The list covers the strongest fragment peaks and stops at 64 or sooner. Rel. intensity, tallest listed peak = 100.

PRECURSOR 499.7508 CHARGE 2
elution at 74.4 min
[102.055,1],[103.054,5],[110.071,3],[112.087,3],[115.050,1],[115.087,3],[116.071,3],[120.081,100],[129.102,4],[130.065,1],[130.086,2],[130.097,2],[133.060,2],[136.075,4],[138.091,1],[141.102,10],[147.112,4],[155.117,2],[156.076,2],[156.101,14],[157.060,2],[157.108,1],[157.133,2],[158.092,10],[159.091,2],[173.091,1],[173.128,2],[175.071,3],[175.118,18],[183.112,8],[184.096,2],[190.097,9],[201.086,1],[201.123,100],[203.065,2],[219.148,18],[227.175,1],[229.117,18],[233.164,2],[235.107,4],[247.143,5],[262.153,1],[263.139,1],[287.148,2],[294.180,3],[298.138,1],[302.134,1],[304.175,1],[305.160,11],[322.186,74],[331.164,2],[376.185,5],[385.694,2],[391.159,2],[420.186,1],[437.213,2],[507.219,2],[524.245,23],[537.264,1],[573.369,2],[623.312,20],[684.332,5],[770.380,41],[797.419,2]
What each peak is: y(1) = 175.118, y(2) = 322.186, y(3) = 437.213, y(4) = 524.245, y(5) = 623.312, y(6) = 770.380, y(6)++ = 385.694, b(2) = 229.117, b(3) = 376.185, y(1)-H2O = 157.108, y(1)-NH3 = 158.092, y(2)-H2O = 304.175, y(2)-NH3 = 305.160, y(3)-NH3 = 420.186, y(4)-NH3 = 507.219, a(2) = 201.123, internal SD-CO = 175.071, internal SD = 203.065, internal FV-CO = 219.148, internal FV = 247.143, internal VSD = 302.134, imm R-NH3 = 112.087, imm F = 120.081
Sequence: DIFVSDFR
Probability correct: 99%
Modified residues: none
Mass error: +0.2 ppm
Intensity explained: 79%
Bond coverage: 6 of 7
Measured neutral mass: 997.487 Da

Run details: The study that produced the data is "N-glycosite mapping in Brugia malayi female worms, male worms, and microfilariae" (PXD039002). The analysed material came from Brugia malayi. The proteins had been digested by trypsin. Acquired on Q Exactive with HCD.